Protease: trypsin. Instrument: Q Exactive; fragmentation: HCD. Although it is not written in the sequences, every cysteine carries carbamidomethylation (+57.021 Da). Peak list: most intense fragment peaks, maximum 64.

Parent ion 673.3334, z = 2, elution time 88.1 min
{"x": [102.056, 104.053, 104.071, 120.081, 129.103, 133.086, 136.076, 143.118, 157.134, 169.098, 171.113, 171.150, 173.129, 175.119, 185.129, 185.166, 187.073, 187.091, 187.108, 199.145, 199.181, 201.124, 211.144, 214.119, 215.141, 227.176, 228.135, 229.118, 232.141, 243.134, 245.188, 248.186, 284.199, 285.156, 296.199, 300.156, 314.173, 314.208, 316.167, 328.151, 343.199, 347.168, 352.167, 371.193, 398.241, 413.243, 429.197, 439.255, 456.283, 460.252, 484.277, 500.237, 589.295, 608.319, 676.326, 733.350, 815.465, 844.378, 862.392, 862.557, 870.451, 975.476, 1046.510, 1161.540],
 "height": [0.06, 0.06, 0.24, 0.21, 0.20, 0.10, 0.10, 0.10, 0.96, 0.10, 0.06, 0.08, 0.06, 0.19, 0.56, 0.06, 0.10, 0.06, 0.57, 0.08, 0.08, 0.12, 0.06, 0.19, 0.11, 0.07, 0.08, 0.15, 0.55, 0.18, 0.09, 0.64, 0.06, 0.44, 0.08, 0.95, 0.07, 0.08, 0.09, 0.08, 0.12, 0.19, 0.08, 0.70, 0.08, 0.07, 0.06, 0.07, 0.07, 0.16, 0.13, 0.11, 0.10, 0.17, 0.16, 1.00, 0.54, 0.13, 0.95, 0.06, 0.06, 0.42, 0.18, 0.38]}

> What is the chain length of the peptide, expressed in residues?
Length: 13 residues.

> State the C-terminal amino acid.
Arginine, written R.

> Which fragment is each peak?
mz,ion
175.119,y1
232.141,y2
347.168,y3
460.252,y4
589.295,y5
676.326,y6
733.350,y7
862.392,y8
975.476,y9
1046.510,y10
1161.540,y11
185.129,b2
300.156,b3
371.193,b4
484.277,b5
844.378,y8-18
157.134,a2
343.199,a4
456.283,a5
187.073,int(DA)
201.124,int(ID-28)
215.141,int(LE-28)
229.118,int(ID)
243.134,int(LE)
314.173,int(ALE)
413.243,int(IDAL)
429.197,int(DALE)
102.056,imm E

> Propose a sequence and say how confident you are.
AIDALEGSELDGR [confident, 99%]

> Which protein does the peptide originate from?
RRM domain-containing protein (Mp_3g24820, A0AAF6B4H0), residues 142 to 154.